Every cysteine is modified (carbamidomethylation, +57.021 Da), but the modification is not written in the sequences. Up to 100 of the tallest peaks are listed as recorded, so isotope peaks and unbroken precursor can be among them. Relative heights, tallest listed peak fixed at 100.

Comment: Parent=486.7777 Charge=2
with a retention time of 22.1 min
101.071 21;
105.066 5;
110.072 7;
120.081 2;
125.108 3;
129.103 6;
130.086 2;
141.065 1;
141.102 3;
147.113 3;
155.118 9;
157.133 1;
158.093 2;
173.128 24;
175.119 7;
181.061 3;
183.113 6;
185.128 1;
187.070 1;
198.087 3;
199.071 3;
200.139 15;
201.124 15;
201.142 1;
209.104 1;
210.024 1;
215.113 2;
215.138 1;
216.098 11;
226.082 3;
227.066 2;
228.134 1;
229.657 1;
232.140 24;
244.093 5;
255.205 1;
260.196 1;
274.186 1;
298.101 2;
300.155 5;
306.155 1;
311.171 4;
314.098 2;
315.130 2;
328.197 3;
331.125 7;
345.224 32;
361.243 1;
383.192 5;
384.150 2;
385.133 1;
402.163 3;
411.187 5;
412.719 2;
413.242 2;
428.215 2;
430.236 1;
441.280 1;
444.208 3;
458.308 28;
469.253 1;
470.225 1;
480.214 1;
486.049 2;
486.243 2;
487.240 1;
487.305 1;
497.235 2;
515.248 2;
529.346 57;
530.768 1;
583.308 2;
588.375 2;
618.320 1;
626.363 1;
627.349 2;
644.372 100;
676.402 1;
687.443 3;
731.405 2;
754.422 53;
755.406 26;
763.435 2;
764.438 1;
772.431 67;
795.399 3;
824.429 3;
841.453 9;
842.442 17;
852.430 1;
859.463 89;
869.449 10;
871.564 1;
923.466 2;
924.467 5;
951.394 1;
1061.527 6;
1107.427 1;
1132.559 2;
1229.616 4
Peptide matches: {"LSQDALLGR": "99%"}
Modified residues: none
Elemental formula: C41H73N13O14
Calculated mass: 971.5400 Da
Mass error: +0.9 ppm
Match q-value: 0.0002
Source protein: Small ribosomal subunit protein eS1 (ACA1_220040, L8GQT3)
Location: 57-65
Residues the ladder does not order: none
Fragment matches:
| m/z | ion |
|---|---|
| 101.07 | imm. Q |
| 157.13 | internal-AL-CO |
| 158.09 | y1-NH3 |
| 173.13 | a2 |
| 175.12 | y1 |
| 183.11 | b2-H2O |
| 185.13 | internal-AL |
| 187.07 | internal-DA |
| 198.09 | internal-SQ-H2O |
| 201.12 | b2 |
| 215.11 | y2-NH3 |
| 216.10 | internal-SQ |
| 229.66 | y4²⁺ |
| 232.14 | y2 |
| 244.09 | internal-QD |
| 300.16 | internal-DAL |
| 311.17 | b3-H2O |
| 315.13 | internal-QDA |
| 328.20 | y3-NH3 |
| 331.13 | internal-SQD |
| 345.22 | y3 |
| 402.16 | internal-SQDA |
| 413.24 | internal-DALL |
| 428.22 | internal-QDAL |
| 430.24 | y8²⁺ |
| 441.28 | y4-NH3 |
| 444.21 | b4 |
| 458.31 | y4 |
| 497.24 | b5-H2O |
| 515.25 | b5 |
| 529.35 | y5 |
| 626.36 | y6-H2O |
| 627.35 | y6-NH3 |
| 644.37 | y6 |
| 754.42 | y7-H2O |
| 755.41 | y7-NH3 |
| 772.43 | y7 |
| 841.45 | y8-H2O |
| 842.44 | y8-NH3 |
| 859.46 | y8 |
Probably co-isolated: NIPAHCSPAFTLK (3+), giving y1 147.11, b2 228.13, y2 260.20, y3 361.24, y6 676.40, y7 763.44, y8 923.47

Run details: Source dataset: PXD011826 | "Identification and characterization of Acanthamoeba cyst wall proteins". Taxonomy: Acanthamoeba castellanii str. Neff. Proteomic identification of cyst wall proteins of Acanthamoeba castellanii from purified mature cyst walls. Biological replicates were digested in solution or in gel with trypsin or chymotrypsin and analysed by LC-MS/MS to identify lectin families. Recorded for this sample: strain: Neff; material: purified mature cyst walls. The protein sample was treated with trypsin for digestion.